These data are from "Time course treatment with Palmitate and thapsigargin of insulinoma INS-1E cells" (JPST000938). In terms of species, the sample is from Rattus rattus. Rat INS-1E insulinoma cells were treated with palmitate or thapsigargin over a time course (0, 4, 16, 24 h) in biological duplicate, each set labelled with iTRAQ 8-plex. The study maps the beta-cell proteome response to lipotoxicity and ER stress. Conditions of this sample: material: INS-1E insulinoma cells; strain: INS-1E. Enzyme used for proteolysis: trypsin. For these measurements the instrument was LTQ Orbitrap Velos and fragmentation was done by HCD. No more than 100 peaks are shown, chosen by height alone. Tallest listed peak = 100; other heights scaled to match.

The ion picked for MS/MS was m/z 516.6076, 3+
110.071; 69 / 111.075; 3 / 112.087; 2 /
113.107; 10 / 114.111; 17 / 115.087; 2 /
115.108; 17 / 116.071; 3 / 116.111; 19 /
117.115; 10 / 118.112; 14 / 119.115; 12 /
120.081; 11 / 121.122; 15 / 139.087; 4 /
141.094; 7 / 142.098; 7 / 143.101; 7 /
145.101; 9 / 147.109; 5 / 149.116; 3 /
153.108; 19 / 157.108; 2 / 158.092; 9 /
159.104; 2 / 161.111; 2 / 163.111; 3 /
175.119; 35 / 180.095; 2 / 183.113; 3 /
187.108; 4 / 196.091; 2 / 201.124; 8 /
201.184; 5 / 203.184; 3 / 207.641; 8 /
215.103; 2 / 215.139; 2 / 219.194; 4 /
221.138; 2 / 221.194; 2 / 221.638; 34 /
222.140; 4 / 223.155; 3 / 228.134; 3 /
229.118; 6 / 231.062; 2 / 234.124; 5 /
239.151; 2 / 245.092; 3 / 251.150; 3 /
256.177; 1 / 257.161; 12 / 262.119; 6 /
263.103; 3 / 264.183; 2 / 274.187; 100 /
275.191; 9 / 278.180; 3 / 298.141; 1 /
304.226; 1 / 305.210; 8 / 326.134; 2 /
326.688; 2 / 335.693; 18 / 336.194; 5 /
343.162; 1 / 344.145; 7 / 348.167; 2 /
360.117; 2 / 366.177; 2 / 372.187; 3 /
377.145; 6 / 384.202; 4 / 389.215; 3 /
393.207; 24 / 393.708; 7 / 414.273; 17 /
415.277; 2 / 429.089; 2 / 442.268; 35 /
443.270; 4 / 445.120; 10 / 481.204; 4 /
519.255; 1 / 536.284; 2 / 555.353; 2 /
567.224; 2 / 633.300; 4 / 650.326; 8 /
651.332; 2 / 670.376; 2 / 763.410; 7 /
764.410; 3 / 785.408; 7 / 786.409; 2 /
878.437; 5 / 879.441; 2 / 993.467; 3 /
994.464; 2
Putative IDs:
1. [+304.2054]-HLDDINFDVR (99%)
Modifications: an iTRAQ 8-plex tag on the N-terminus
Chemical formula: C61[13C]7H106N19[15N]O21
Error: -2.4 ppm
Backbone bonds with an ion: 9 of 9
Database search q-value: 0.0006
Ions assigned:
  274.187 y2+
  110.071 imm(H)
  442.268 b1+
  175.119 y1+
  221.638 b1++
  393.207 b4++
  116.111 tag reporter
  335.693 b3++
  414.273 a1+
  115.108 tag reporter
  114.111 tag reporter
  121.122 tag reporter
  118.112 tag reporter
  119.115 tag reporter
  257.161 y2-NH3+
  113.107 tag reporter
  117.115 tag reporter
  158.092 y1-NH3+
  275.191 y2+ iso1
  201.124 internal-LD-CO
  650.326 y5+
  305.210 intact tag
  344.145 internal-LDD
  785.408 b4+
  763.410 y6+
  393.708 b4++ iso1
  229.118 internal-LD
  377.145 internal-NFD
  262.119 internal-NF
  878.437 y7+
  234.124 internal-NF-CO
  336.194 b3++ iso1
  443.270 b1+ iso1
  222.140 b1++ iso1
  187.108 internal-DV-CO
  384.202 b4-H2O++
  633.300 y5-NH3+
  389.215 y3+
  993.467 y8+
  263.103 internal-FD
  278.180 b2++
  111.075 imm(H) iso1
  372.187 y3-NH3+
  764.410 y6+ iso1
  228.134 internal-IN
  536.284 y4+
  651.332 y5+ iso1
  670.376 b3+
  112.087 imm(R-NH3)
  231.062 internal-DD
  415.277 a1+ iso1
  786.409 b4+ iso1
  879.441 y7+ iso1
  994.464 y8+ iso1
  555.353 b2+
  157.108 y1-H2O+
  326.688 b3-H2O++
  215.103 internal-DV
  256.177 y2-H2O+
  343.162 internal-DIN
  519.255 y4-NH3+